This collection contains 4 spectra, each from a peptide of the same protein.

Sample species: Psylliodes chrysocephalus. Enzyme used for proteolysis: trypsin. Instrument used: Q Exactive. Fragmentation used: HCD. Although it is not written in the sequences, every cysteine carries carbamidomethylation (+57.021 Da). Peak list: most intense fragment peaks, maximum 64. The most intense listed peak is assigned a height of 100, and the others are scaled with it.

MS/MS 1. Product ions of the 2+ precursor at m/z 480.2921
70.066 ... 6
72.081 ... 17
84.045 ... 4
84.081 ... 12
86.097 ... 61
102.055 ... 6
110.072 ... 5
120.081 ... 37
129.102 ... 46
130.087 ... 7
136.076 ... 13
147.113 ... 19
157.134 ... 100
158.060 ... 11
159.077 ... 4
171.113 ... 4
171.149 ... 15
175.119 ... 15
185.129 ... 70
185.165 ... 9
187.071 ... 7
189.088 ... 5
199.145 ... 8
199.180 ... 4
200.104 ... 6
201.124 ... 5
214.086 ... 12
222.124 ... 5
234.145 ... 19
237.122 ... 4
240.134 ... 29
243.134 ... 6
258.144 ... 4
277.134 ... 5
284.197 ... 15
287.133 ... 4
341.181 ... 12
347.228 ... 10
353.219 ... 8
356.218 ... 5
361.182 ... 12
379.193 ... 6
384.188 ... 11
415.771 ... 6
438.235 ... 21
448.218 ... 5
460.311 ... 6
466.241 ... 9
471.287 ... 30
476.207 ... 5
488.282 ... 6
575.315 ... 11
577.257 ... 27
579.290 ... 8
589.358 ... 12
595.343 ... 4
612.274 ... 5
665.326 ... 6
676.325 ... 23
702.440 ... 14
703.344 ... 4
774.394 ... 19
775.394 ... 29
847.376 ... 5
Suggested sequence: EKIEIISK
Certainty: 99%
Marked peaks: 86.097 (imm L/I), 129.102 (y1-18), 471.287 (parent-18^2+), 240.134 (b2-18), 234.145 (y2), 147.113 (y1), 702.440 (y6), 589.358 (y5), 84.081 (imm K-17), 347.228 (y3), 353.219 (b3-18), 130.087 (y1-17), 102.055 (a1), 415.771 (y7^2+), 460.311 (y4), 356.218 (IEI internal), 258.144 (b2), 84.045 (imm E-18), 595.343 (b5-18)

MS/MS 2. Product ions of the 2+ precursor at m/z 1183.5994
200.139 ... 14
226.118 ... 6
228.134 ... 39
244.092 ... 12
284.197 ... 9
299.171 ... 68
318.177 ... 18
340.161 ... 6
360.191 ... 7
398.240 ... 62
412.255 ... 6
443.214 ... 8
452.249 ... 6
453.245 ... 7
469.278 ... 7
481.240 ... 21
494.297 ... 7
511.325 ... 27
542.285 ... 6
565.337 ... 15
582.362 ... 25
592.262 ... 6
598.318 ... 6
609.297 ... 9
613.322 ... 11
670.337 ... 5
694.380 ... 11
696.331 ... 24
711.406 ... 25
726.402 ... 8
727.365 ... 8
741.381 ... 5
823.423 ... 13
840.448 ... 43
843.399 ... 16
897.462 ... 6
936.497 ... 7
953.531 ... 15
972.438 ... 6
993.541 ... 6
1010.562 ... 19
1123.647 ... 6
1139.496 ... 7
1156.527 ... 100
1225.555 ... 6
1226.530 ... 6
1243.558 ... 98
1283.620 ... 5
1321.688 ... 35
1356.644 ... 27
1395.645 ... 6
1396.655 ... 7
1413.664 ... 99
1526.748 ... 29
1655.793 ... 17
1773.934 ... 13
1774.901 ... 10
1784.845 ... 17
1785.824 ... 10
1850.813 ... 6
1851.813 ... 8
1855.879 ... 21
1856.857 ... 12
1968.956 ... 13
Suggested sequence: NIAVLAEEIGLSPSEFSQYGNK
Certainty: 99%
Marked peaks: 1156.527 (y10), 1413.664 (y13), 1243.558 (y11), 299.171 (b3), 398.240 (b4), 840.448 (b8), 228.134 (b2), 1526.748 (y14), 1356.644 (y12), 511.325 (b5), 582.362 (b6), 711.406 (b7), 696.331 (y6), 1855.879 (y17), 481.240 (y4), 318.177 (y3), 1655.793 (y15), 1784.845 (y16), 843.399 (y7), 565.337 (b6-17), 953.531 (b9), 200.139 (a2), 823.423 (b8-17), 1968.956 (y18), 694.380 (b7-17), 609.297 (y5), 284.197 (IAV internal), 443.214 (LAEE internal), 1396.655 (y13-18 isotope), 936.497 (b9-17), 494.297 (b5-17), 1139.496 (y10-17), 972.438 (y8), 1226.530 (y11-17), 1225.555 (y11-18), 1395.645 (y13-18)

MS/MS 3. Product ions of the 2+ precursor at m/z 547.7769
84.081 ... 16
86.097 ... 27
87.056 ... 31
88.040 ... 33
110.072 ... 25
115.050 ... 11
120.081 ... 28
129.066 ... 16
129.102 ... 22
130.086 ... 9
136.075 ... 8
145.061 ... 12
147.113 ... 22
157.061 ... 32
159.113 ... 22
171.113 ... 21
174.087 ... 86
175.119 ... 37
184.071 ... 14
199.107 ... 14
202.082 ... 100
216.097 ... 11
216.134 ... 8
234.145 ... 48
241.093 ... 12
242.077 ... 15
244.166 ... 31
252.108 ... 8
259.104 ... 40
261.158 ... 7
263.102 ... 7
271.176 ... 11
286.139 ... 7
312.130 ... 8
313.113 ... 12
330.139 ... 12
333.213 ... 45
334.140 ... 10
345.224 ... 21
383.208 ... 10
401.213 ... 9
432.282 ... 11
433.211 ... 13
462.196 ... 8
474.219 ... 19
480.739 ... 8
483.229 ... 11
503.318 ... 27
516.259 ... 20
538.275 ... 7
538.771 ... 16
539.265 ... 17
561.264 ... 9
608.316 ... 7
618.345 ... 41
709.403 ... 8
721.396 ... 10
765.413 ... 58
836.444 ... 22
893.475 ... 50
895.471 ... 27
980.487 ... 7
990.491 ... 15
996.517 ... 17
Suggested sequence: NSGAFDAVVSK
Certainty: 99%
Marked peaks: 202.082 (b2), 174.087 (a2), 765.413 (y7), 893.475 (y9), 234.145 (y2), 333.213 (y3), 618.345 (y6), 259.104 (b3), 88.040 (imm D), 87.056 (a1), 120.081 (imm F), 503.318 (y5), 129.102 (y1-18), 836.444 (y8), 147.113 (y1), 171.113 (AV internal), 539.265 (parent-17^2+), 129.066 (GA internal), 84.081 (imm K-17), 538.771 (parent-18^2+), 242.077 (b3-17), 184.071 (b2-18), 433.211 (FDAV internal), 330.139 (b4), 145.061 (SG internal), 313.113 (b4-17), 241.093 (b3-18), 432.282 (y4), 216.097 (SGA internal), 334.140 (AFD internal), 383.208 (y7^2+), 130.086 (y1-17), 216.134 (y2-18), 312.130 (b4-18), 263.102 (FD internal), 286.139 (DAV internal)

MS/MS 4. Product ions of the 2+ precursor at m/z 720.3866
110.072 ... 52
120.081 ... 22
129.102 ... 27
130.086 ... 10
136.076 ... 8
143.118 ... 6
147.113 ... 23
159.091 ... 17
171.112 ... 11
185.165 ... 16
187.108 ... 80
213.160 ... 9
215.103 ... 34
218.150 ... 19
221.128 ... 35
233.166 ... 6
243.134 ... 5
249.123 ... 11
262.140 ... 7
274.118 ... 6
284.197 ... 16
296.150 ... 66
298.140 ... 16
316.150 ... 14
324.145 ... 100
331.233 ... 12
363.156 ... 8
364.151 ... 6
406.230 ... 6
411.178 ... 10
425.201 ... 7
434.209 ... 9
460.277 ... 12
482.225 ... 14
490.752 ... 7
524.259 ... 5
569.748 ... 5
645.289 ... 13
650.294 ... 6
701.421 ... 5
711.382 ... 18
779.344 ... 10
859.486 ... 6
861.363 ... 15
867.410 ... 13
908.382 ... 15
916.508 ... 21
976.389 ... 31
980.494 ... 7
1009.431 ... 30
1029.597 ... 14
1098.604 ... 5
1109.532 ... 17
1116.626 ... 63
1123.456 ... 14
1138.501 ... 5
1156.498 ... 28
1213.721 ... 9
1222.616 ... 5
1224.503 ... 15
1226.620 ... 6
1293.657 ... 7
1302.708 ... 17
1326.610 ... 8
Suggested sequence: HWSLGGTGAIELAK
Certainty: 99%
Marked peaks: 324.145 (b2), 296.150 (a2), 1116.626 (y12), 110.072 (imm H), 129.102 (y1-18), 147.113 (y1), 916.508 (y10), 218.150 (y2), 711.382 (parent-18^2+), 1109.532 (b11), 1302.708 (y13), 159.091 (imm W), 1029.597 (y11), 867.410 (b9), 460.277 (y4), 331.233 (y3), 411.178 (b3), 130.086 (y1-17), 434.209 (b9^2+), 980.494 (b10), 425.201 (b9-18^2+), 1293.657 (b13), 490.752 (b10^2+), 274.118 (WS internal), 859.486 (y9), 1098.604 (y12-18), 701.421 (y7), 243.134 (IE internal), 524.259 (b4), 1222.616 (b12)
Probably co-isolated: IGIFTEEEDTTGK, charge 2, m/z 720.35; its peaks: 171.112 (b2), 284.197 (b3), 406.230 (y4), 650.294 (y6), 779.344 (y7), 908.382 (y8), 1009.431 (y9), 1156.498 (y10), 1326.610 (y12)

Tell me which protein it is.
C-1-tetrahydrofolate synthase, cytoplasmic (PSYICH_LOCUS15104, A0A9P0GLG2).

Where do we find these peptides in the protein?
NIAVLAEEIGLSPSEFSQYGNK (360-381), NSGAFDAVVSK (806-816), HWSLGGTGAIELAK (817-830), EKIEIISK (854-861).

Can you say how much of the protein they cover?
55 of the 965 residues, or 6%.